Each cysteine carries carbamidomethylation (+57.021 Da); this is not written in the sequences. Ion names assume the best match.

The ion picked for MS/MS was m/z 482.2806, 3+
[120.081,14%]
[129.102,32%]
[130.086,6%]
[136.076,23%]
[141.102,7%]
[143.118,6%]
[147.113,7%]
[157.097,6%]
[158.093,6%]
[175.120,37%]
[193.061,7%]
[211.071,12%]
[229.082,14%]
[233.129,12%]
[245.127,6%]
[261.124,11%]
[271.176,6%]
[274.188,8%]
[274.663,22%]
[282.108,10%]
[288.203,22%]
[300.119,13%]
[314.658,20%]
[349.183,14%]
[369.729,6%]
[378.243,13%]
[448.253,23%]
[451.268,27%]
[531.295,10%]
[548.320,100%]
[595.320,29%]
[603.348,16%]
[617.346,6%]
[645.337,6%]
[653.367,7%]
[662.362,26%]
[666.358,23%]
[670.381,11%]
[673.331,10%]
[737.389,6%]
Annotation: 175.120 is y1, 288.203 is y2, 451.268 is y3, 548.320 is y4, 274.663 is y4++, 662.362 is y5, 129.102 is b2++, 158.093 is y1-NH3, 271.176 is y2-NH3, 531.295 is y4-NH3, 645.337 is y5-NH3, 653.367 is b6-NH3, 233.129 is int. PY-CO, 261.124 is int. PY, 136.076 is Y immonium
Possible sequences: {"KKIQDGLNPYLR": 0.99}
Molecular formula: C65H109N19O18
Calculated monoisotopic mass: 1443.8198 Da
Error: +0.1 ppm
Explained intensity: 54%
Bonds covered: 6 of 11
Source protein: Dynein axonemal heavy chain 7 (DNAH7, Q8WXX0)
Taxon: Homo sapiens

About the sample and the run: The sample was obtained from Homo sapiens. Recorded for this sample: material: ejaculated spermatozoa. Protein digestion was performed with trypsin. Ion dissociation was performed by HCD.